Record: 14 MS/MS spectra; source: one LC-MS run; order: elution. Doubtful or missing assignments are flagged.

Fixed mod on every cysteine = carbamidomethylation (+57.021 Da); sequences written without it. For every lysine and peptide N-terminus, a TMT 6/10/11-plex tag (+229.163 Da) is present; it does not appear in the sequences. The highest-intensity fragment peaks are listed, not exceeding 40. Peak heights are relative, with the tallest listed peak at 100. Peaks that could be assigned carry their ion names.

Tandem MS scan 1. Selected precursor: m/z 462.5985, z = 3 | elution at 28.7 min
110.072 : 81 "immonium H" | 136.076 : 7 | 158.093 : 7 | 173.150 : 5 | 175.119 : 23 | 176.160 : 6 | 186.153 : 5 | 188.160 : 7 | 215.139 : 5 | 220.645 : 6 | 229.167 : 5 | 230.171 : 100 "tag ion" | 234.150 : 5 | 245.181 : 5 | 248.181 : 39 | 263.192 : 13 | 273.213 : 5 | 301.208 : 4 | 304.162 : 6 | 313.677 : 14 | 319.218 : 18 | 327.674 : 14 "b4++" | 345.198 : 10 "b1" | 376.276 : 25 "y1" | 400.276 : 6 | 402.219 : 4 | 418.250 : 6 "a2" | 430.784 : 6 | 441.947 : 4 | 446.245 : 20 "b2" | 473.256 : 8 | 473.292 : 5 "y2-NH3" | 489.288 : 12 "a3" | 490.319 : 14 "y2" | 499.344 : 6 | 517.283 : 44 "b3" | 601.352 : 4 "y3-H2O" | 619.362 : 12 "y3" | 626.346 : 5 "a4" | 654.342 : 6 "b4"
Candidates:
* DTAHLENK (confidence 0.98)

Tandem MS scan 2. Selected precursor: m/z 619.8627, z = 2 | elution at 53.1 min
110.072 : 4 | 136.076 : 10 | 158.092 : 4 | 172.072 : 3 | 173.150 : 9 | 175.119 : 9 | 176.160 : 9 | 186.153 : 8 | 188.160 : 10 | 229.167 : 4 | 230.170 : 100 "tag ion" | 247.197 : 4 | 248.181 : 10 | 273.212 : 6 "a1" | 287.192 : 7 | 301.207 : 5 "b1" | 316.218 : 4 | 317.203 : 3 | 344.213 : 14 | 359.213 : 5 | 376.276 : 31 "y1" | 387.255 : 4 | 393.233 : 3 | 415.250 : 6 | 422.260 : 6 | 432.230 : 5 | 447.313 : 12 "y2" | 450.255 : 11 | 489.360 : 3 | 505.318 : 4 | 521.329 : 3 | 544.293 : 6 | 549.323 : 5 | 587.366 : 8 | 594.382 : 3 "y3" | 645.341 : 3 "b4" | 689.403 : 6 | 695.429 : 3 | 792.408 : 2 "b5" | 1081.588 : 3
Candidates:
* ATNEFAK (confidence 0.55)
* other (confidence 0.45)

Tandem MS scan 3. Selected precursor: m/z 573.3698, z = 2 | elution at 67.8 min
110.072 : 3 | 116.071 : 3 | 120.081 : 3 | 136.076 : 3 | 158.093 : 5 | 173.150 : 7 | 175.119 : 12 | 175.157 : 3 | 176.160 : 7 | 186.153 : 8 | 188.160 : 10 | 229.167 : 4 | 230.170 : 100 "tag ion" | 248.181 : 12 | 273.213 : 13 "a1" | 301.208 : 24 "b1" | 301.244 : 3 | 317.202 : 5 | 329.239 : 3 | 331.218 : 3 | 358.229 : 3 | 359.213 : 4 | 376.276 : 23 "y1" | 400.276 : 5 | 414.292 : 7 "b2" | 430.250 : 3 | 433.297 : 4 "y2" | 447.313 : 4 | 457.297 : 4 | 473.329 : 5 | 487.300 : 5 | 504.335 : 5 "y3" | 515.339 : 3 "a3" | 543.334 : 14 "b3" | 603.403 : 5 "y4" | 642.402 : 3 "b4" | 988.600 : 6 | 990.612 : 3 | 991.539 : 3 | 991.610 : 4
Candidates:
* ALEVAGK (confidence 0.85)
* other (confidence 0.15)

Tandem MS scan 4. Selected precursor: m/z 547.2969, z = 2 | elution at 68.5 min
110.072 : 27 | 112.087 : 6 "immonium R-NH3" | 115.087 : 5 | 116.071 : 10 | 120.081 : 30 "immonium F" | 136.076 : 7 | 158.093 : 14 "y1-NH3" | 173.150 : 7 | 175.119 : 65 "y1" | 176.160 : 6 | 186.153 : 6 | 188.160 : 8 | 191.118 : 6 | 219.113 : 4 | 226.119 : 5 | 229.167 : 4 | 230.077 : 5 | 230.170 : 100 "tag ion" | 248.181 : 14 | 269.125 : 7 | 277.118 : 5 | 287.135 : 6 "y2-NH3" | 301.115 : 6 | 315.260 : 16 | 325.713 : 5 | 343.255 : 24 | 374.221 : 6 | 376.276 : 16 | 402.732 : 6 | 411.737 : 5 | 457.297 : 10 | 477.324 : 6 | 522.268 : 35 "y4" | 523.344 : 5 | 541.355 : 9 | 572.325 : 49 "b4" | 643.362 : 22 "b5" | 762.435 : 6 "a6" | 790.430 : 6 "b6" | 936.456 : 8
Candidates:
* AAEAAFER (confidence 0.55)
* other (confidence 0.45)

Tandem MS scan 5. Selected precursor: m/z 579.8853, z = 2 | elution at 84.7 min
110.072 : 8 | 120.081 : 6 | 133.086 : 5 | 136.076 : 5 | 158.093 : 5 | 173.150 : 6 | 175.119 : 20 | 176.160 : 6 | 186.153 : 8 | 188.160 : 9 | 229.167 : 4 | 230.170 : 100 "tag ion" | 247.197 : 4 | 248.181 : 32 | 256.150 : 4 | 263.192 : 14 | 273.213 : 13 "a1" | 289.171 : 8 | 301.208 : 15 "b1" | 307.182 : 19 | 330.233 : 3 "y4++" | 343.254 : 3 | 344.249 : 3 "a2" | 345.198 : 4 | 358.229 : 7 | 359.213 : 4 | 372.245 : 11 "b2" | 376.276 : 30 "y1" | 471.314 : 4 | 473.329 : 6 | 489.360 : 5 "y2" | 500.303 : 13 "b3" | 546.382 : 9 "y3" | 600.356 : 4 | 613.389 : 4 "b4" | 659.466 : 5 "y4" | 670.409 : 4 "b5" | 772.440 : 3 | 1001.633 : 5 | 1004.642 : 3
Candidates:
* AAQLGLK (confidence 0.85)
* other (confidence 0.15)

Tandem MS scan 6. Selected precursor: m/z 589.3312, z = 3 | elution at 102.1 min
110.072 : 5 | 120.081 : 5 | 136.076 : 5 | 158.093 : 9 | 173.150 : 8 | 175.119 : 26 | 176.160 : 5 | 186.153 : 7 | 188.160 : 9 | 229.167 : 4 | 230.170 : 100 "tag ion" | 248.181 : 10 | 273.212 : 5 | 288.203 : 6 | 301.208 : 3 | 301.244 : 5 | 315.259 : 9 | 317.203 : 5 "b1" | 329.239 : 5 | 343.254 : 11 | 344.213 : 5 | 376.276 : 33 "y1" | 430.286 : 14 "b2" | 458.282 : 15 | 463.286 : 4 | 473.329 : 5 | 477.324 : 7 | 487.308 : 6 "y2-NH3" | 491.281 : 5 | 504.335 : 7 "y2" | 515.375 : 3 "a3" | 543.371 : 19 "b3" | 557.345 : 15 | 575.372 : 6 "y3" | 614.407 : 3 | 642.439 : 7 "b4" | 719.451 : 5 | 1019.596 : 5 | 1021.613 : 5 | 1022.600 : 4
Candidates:
* SLIVGDTEM[+15.9949]AQK (confidence 0.90)

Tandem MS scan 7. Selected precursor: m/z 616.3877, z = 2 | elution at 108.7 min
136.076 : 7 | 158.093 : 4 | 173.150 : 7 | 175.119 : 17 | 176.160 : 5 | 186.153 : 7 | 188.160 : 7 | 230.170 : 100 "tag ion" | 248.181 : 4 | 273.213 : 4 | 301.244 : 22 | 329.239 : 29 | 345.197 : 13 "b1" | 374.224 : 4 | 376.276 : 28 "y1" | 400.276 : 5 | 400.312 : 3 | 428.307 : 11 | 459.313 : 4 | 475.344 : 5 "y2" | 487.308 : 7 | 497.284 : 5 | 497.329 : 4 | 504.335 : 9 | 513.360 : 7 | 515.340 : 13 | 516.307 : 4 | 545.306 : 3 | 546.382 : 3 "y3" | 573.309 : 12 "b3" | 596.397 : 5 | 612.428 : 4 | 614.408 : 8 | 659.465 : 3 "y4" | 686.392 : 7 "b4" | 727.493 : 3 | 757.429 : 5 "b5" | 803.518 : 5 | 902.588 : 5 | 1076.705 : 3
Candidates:
* DVELAVK (confidence 0.80)
* other (confidence 0.20)

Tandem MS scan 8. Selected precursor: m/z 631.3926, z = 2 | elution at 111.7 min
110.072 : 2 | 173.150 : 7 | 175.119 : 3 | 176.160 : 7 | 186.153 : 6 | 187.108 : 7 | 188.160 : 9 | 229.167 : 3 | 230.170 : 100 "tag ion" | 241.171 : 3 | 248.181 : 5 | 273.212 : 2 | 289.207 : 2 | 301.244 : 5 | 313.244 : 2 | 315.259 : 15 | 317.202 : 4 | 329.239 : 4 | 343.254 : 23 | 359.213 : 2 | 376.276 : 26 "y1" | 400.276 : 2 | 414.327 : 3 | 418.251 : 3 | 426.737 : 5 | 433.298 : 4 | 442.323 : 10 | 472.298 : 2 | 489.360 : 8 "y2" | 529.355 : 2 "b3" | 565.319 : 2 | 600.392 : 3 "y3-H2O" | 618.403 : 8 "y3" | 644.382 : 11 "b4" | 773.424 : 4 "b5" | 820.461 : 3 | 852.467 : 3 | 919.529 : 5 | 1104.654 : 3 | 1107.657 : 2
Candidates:
* TVVDELK (confidence 0.45)
* ATIEELK (confidence 0.25)
* other (confidence 0.30)

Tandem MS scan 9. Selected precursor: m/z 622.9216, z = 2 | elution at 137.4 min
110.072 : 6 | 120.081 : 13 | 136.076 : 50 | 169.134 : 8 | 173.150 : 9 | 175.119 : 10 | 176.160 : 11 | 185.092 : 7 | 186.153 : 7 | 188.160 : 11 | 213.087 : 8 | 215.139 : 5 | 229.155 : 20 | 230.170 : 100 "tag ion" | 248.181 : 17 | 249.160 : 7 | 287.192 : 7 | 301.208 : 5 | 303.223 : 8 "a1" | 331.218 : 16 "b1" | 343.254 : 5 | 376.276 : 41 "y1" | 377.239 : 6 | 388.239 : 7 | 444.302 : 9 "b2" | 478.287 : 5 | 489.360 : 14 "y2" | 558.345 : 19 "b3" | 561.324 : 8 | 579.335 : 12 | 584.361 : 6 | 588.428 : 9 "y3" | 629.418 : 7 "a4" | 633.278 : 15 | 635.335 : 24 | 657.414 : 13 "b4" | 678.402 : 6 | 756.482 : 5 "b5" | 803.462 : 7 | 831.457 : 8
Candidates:
* TLNVVLK (confidence 0.90)

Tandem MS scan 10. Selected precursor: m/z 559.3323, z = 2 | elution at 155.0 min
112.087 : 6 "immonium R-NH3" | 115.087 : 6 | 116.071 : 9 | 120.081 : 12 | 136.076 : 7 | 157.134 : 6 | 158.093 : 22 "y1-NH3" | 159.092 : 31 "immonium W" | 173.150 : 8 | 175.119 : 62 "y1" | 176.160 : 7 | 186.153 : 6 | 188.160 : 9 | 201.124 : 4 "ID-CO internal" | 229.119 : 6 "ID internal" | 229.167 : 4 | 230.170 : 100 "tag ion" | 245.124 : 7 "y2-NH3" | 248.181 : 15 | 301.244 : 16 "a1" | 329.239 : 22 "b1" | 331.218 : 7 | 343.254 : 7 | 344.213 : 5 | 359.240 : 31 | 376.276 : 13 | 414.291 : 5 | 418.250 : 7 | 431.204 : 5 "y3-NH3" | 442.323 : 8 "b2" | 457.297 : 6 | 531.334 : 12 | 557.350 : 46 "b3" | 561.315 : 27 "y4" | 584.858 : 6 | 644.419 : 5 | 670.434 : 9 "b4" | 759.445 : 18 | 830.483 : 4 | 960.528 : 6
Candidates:
* VIDIWSR (confidence 0.80)
* other (confidence 0.20)
Probably mixed in: TSLLDALR/2 at m/z 559.34, with y3 359.24, b2 418.25, b3 531.33, b4 644.42, b5 759.45, b6 830.48

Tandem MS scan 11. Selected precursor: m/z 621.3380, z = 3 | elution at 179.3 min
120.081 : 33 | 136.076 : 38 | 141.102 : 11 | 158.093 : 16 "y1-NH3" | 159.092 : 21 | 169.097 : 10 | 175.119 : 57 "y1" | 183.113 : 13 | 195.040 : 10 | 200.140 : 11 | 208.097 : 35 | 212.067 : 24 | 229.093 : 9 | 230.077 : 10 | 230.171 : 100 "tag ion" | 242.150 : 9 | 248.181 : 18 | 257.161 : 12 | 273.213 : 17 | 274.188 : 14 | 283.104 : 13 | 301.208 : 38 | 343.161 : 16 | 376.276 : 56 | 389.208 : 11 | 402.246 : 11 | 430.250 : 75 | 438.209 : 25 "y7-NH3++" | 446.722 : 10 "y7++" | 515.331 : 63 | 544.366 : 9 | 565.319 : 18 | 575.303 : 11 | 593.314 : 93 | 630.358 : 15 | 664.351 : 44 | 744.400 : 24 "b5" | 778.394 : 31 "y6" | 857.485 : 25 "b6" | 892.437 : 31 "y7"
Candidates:
* SQLADILNSQIQM[+15.9949]R (confidence 0.30)
* other (confidence 0.70)

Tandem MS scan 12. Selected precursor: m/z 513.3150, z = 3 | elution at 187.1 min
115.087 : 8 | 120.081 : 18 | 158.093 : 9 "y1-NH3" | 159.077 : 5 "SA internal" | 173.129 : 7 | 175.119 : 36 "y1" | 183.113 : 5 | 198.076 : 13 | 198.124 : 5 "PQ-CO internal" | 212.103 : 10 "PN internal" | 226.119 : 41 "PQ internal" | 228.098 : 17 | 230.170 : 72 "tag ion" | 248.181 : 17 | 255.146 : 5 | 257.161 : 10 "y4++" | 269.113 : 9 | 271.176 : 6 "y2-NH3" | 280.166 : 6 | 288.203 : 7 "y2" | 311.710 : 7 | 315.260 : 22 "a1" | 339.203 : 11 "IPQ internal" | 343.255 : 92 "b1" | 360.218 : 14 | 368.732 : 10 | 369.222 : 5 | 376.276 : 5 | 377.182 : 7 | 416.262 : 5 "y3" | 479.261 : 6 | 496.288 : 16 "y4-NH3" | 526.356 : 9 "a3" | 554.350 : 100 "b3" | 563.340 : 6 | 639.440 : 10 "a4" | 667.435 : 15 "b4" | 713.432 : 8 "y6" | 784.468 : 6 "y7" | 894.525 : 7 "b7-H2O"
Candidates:
* LPNISASIPQLR (confidence 0.99)

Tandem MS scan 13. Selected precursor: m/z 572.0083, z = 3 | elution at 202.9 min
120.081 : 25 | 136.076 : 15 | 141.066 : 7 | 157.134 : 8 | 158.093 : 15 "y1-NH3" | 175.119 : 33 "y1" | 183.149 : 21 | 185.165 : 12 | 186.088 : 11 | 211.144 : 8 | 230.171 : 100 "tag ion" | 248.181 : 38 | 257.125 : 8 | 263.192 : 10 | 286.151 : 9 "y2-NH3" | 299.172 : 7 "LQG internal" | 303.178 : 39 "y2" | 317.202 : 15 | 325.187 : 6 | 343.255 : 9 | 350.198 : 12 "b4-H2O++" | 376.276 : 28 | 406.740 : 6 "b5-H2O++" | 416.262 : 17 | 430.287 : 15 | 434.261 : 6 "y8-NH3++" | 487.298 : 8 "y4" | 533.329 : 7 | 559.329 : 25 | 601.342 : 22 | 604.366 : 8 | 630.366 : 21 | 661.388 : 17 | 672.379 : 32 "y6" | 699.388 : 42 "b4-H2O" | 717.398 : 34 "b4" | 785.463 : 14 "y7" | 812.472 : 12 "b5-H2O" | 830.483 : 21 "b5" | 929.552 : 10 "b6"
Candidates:
* RMAELVLQGLAQR (confidence 0.75)
* other (confidence 0.25)

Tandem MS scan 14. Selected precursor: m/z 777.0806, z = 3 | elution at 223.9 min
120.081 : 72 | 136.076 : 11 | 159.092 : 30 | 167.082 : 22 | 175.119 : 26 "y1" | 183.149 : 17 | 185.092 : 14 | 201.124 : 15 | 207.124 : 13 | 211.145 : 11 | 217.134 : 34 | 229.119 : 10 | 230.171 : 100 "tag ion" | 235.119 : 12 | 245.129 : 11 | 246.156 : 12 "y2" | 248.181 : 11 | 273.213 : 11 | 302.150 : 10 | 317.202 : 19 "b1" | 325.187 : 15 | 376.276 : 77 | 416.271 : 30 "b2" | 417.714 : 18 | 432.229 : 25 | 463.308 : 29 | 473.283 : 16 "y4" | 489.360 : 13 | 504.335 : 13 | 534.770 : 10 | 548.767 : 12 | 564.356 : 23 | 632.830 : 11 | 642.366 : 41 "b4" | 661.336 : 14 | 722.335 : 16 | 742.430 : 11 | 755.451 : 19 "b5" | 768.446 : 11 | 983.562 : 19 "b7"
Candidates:
* SVPELLDIAQEM[+15.9949]GLDNLAR (confidence 0.90)

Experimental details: Cleaved with trypsin. For these measurements the instrument was Q Exactive HF and fragmentation was done by HCD.